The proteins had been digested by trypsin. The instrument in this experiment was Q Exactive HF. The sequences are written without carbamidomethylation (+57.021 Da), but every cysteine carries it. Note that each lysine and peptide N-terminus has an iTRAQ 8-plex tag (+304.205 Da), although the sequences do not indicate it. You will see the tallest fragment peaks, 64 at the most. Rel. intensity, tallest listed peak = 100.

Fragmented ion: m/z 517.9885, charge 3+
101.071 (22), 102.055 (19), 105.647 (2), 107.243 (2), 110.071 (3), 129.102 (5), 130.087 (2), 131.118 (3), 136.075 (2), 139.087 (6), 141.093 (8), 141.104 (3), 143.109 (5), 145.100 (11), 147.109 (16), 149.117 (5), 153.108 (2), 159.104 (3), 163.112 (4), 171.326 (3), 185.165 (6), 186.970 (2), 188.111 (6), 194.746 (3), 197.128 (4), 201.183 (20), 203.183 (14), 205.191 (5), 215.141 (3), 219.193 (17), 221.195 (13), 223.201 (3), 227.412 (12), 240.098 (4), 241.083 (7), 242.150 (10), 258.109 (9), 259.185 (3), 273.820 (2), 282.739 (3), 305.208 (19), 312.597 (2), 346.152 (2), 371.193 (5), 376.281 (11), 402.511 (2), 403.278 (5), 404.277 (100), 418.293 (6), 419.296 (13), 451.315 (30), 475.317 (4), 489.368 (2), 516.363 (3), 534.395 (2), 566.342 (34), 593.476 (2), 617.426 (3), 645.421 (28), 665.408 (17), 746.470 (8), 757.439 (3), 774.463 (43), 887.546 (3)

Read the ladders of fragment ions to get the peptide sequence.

Neutral mass 1550.944 Da (precursor m/z 517.9885, 3+).

From the C-terminus, the y series, with water plus one proton (19.018) as its origin:
y1 451.315: +432.297 = K(+304.21)
y2 566.342: +115.027 = D
y3 665.408: +99.066 = V
From the final y ion to the whole peptide (MH+): 886.54 = an unassigned stretch

b-ion ladder, read starting at the N-terminus, from a single proton (1.007):
b1 404.277: +403.270 = V with the terminal +304.21
b3 645.421: +241.144 = perhaps L/I + Q (order unknown)
b4 774.463: +129.042 = E
b5 887.546: +113.083 = L/I
Remaining mass between the last b ion and MH+ - H2O: 646.39 = an unassigned stretch

Result: V[241.144 Da]ELVDK, incomplete where a mass is shown. Leu and Ile weigh the same, so both are written L.

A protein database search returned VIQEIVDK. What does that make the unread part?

241.144 Da is IQ, whose residues add up to 241.143.
The peptide's calculated mass is 1550.949 Da.

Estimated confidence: very high, 98%
Peak assignments: {"Imm-Q": 101.07, "Imm-E": 102.06, "QE-H2O internal": 240.10, "IQ internal": 242.15, "QE internal": 258.11, "IQE internal": 371.19, "a1": 376.28, "b1": 404.28, "y1": 451.32, "a2": 489.37, "y2": 566.34, "a3": 617.43, "b3": 645.42, "y3": 665.41, "a4": 746.47, "b4-NH3": 757.44, "b4": 774.46, "b5": 887.55}